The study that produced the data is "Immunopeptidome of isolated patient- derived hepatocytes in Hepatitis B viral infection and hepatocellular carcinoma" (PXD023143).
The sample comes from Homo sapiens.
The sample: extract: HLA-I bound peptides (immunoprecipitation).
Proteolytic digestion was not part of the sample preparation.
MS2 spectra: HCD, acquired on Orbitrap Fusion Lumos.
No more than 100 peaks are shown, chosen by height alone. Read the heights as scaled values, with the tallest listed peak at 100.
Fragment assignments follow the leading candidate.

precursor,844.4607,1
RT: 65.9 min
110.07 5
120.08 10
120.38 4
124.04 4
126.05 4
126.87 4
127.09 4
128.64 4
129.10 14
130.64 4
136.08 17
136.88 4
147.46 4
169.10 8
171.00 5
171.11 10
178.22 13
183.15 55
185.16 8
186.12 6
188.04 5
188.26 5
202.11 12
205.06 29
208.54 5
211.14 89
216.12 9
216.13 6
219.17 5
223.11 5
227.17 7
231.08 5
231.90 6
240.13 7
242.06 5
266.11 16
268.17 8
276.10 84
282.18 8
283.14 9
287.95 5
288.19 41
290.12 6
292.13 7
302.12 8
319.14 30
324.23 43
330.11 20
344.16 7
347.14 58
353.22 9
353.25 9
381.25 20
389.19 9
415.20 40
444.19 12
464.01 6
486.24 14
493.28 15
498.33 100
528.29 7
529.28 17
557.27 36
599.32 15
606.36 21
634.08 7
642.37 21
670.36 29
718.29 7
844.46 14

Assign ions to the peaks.
y3 +IGV	288.19
y5 +PI	498.33
b2 +GM(ox)	205.06
b3 +A	276.10
b4 +A	347.14
b5 +P	444.19
b6 +I	557.27
b7 +I	670.36
b4-CH4SO	283.14
b6-CH4SO	493.28
b7-CH4SO	606.36
a4	319.14
a6	529.28
a7	642.37
parent	844.46
int(AAP)	240.13
int(API)	282.18
int(M(ox)AA)	290.12
int(PII)	324.23
int(AAPI)	353.22
int(PIIG)	381.25

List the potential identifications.
* GM(ox)AAPIIGV | almost certain, 99%

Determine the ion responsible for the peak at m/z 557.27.
The m/z 557.27 peak is b6, meaning the first 6 residues (GMAAPI), charge 1+.